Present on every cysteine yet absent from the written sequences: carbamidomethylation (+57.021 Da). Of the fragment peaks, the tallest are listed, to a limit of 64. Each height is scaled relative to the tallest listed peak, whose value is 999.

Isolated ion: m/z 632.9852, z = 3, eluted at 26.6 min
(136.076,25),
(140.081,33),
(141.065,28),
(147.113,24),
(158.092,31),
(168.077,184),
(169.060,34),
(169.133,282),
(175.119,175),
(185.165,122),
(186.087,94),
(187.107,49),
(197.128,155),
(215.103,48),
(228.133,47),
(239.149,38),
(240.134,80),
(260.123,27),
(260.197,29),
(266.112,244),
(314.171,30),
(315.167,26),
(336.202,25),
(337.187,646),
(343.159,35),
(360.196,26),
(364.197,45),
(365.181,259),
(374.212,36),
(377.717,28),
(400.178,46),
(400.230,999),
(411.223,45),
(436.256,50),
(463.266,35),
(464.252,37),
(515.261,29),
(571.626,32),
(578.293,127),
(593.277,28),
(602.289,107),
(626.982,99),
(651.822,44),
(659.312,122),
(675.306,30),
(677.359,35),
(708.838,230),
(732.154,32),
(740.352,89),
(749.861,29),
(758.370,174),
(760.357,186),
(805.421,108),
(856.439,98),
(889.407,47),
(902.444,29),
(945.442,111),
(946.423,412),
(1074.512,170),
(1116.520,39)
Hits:
1) QGPVVDVQKGETGSDPQR [confident, 99%]
Modifications: none; Calculated monoisotopic mass: 1895.9337 Da; Error: +0.0 ppm; Explained intensity: 76%; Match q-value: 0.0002; Source protein: WD repeat- and FYVE domain-containing protein 4 (WDFY4, Q6ZS81); Location: 792-809; Precursor neutral mass: 1895.934 Da
Peak assignments: 175.119 y1, 400.230 y3, 515.261 y4, 602.289 y5, 659.312 y6, 760.357 y7, 889.407 y8, 946.423 y9, 1074.512 y10, 708.838 y13²⁺, 758.370 y14²⁺, 856.439 y16²⁺, 186.087 b2, 593.277 y11-NH3²⁺, 749.861 y14-NH3²⁺, 168.077 b2-H2O, 169.060 b2-NH3, 266.112 b3-NH3, 364.197 b4-H2O, 365.181 b4-NH3, 463.266 b5-H2O, 464.252 b5-NH3, 578.293 b6-H2O, 677.359 b7-H2O, 805.421 b8-H2O, 740.352 b15-H2O²⁺, 158.092 a2, 626.982 precursor-H2O³⁺, 169.133 PV-CO internal, 187.107 VD-CO internal, 197.128 PV internal, 215.103 VD internal, 228.133 VQ internal, 314.171 VVD internal, 315.167 KGE internal, 343.159 DVQ internal, 411.223 PVVD internal

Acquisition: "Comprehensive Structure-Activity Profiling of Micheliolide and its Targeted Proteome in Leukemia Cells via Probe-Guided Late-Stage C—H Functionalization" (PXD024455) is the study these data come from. Sample origin: Homo sapiens. Sample details: strain: M9-ENL1; material: cell lysate; extract: neutravidin pull-down with biotinylated micheliolide probe. Peptides were generated by digestion with trypsin. For these measurements the instrument was Q Exactive Plus and fragmentation was done by HCD.